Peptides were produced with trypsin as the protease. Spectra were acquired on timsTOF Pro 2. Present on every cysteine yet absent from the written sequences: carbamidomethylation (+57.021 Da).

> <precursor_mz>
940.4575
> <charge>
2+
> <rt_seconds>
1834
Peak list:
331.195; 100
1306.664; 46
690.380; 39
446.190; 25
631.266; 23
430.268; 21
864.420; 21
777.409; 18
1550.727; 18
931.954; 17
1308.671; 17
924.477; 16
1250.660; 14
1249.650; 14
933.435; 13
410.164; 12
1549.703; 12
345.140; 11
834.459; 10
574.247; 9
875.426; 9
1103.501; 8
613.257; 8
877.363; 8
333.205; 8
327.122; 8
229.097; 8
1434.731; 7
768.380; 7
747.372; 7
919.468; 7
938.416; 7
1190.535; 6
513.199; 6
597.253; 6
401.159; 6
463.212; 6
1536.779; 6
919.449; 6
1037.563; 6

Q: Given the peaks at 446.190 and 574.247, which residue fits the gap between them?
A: Observed difference: 128.057. Matching residue: glutamine (Q). Residue mass: 128.059.

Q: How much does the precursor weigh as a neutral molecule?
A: 1878.900 Da, i.e. (m/z − 1.00728) × 2.

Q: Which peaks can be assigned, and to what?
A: 331.195: y3 +PSK; 430.268: y4 +V; 690.380: y6 +PY; 777.409: y7 +S; 924.477: y8 +F; 1037.563: y9 +L; 1249.650: y11 +PD; 1306.664: y12 +G; 1434.731: y13 +Q; 768.380: y14^2 +T; 345.140: b3 +NTE; 446.190: b4 +T; 574.247: b5 +Q; 631.266: b6 +G; 1103.501: b10; 1190.535: b11 +S; 1549.703: b14 +PYV; 613.257: b6-H2O; 938.416: b9-H2O; 931.954: precursor-NH3^2; 1250.660: y11 iso1

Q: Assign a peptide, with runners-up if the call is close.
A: NTETQGPDLFSPYVPSK
Match confidence: confident, 99%

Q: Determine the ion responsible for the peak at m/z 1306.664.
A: You are looking at y12 at m/z 1306.664, which corresponds to the last 12 residues (GPDLFSPYVPSK), charge 1+.

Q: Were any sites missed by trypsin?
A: Zero.

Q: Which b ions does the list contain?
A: b3, b4, b5, b6, b10, b11 and b14.

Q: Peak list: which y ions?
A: y3, y4, y6, y7, y8, y9, y11, y12, y13 and y14.